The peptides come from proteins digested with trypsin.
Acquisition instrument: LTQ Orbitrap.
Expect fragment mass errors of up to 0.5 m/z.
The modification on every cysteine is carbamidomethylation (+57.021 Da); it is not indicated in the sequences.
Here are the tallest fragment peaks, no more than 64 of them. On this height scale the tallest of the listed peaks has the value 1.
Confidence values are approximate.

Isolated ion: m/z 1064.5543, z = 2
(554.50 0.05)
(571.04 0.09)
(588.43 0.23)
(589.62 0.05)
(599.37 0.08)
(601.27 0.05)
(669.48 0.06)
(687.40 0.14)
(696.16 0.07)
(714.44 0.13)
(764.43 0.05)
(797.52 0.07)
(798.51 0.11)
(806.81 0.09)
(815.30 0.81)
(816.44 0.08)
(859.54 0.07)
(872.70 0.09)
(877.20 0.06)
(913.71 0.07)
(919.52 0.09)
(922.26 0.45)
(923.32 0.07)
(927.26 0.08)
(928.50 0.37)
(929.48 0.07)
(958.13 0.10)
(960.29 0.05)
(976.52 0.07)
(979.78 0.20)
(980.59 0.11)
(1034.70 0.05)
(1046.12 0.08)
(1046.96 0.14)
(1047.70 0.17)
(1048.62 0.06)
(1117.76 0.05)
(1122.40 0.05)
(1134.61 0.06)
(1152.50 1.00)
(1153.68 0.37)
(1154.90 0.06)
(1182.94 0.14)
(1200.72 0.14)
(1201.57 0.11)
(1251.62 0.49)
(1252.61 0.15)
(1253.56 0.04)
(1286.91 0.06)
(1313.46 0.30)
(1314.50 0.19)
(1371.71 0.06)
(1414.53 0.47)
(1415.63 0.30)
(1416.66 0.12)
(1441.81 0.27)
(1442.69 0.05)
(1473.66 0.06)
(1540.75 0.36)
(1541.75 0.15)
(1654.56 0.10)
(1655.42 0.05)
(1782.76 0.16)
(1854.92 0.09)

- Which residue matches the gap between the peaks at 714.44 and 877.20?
  The gap is 162.76, which matches tyrosine (Y), residue mass 163.06.

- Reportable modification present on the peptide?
  No modification to report.

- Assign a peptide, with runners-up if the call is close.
  GLDVDTLYVSHIQVNQAQK (confidence 99%)

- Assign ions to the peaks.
  588.43 = y(5); 687.40 = y(6); 815.30 = y(7); 928.50 = y(8); 1152.50 = y(10); 1251.62 = y(11); 1414.53 = y(12); 764.43 = y(13)++; 872.70 = y(15)++; 922.26 = y(16)++; 979.78 = y(17)++; 601.27 = b(6); 714.44 = b(7); 877.20 = b(8); 976.52 = b(9); 1200.72 = b(11); 1313.46 = b(12); 1441.81 = b(13); 1540.75 = b(14); 1654.56 = b(15); 1782.76 = b(16); 669.48 = y(6)-H2O; 797.52 = y(7)-H2O; 798.51 = y(7)-NH3; 1134.61 = y(10)-H2O; 696.16 = b(7)-H2O; 859.54 = b(8)-H2O; 589.62 = y(5) M+1; 816.44 = y(7) M+1; 929.48 = y(8) M+1; 1153.68 = y(10) M+1; 1201.57 = b(11) M+1; 1252.61 = y(11) M+1; 1314.50 = b(12) M+1; 1415.63 = y(12) M+1; 1442.69 = b(13) M+1; 1541.75 = b(14) M+1; 1655.42 = b(15) M+1

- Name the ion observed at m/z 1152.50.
  Peak m/z 1152.50 -> y(10): the last 10 residues (SHIQVNQAQK), charge 1+.

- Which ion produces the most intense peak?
  The peak at m/z 1152.50 comes from y(10), that is, the last 10 residues (SHIQVNQAQK), charge 1+.